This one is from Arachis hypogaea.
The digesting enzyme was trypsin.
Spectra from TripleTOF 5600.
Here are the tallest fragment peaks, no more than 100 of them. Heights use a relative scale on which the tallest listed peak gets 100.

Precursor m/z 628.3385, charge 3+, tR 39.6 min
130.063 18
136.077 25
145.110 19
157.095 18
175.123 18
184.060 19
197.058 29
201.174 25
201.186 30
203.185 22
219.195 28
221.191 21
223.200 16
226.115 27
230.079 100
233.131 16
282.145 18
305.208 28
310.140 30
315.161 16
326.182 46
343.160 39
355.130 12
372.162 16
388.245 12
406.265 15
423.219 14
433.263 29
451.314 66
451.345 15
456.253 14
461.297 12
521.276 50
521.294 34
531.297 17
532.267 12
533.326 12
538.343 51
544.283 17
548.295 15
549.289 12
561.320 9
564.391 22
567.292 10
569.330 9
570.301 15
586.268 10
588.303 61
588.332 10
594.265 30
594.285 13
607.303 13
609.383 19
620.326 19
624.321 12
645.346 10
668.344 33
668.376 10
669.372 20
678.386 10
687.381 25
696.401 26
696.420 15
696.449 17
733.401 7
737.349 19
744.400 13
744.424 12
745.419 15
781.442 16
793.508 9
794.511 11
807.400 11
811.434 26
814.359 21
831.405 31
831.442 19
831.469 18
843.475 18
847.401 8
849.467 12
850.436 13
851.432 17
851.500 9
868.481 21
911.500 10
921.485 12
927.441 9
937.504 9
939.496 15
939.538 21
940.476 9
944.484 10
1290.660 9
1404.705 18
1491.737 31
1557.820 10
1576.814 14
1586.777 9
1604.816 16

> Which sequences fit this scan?
* [iTRAQ8plex]-TN[Deamidated]FLSALSGVGSTPAR, 99%

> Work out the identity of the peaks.
531.30 y5
588.30 y6 +G
687.38 y7 +V
744.40 y8 +G
831.44 y9 +S
406.27 b1 +[iTRAQ8plex]-T
521.29 b2 +N[Deamidated]
668.34 b3 +F
781.44 b4 +L
868.48 b5 +S
939.50 b6 +A
326.18 y3-NH3
570.30 y6-H2O
669.37 y7-H2O
851.43 b5-NH3
921.49 b6-H2O

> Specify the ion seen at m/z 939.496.
It is b6 at m/z 939.496: the first 6 residues (TNFLSA), charge 1+.

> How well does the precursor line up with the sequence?
The expected m/z is 628.3440, making the error -8.8 ppm.

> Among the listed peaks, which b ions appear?
b1, b2, b3, b4, b5 and b6.